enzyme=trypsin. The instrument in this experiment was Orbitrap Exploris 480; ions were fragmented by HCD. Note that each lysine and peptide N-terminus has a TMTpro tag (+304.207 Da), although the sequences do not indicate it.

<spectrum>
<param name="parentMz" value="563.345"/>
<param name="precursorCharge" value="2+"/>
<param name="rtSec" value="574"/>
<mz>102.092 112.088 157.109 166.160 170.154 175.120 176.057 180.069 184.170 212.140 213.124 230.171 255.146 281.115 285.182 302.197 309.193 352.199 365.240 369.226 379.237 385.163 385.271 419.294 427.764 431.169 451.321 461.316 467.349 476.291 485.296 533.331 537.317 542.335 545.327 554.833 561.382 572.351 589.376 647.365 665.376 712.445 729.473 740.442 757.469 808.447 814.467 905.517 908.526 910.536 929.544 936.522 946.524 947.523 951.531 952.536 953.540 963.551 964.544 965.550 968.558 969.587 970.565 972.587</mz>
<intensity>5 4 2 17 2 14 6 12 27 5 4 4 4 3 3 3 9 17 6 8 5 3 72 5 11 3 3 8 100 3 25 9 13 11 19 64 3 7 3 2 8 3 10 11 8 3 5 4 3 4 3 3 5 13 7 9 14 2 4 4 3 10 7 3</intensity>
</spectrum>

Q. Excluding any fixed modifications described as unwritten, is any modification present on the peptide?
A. No modifications to list.

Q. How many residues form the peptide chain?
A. Number of residues: 7.

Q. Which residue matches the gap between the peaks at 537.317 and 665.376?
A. For a gap of 128.059, the match is glutamine (Q), with residue mass 128.059.

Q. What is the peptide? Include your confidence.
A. RQPAPPR
Estimated confidence: 98%

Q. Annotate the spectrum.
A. 112.09 is imm. R-NH3, 157.11 is y(1)-H2O, 175.12 is y(1), 255.15 is y(2)-NH3, 352.20 is y(3)-NH3, 369.23 is y(3), 379.24 is b(4)++, 427.76 is b(5)++, 461.32 is b(1), 476.29 is b(6)++, 537.32 is y(5), 554.83 is parent-NH3++, 561.38 is a(2), 572.35 is b(2)-NH3, 589.38 is b(2), 665.38 is y(6), 729.47 is a(4), 740.44 is b(4)-NH3, 757.47 is b(4)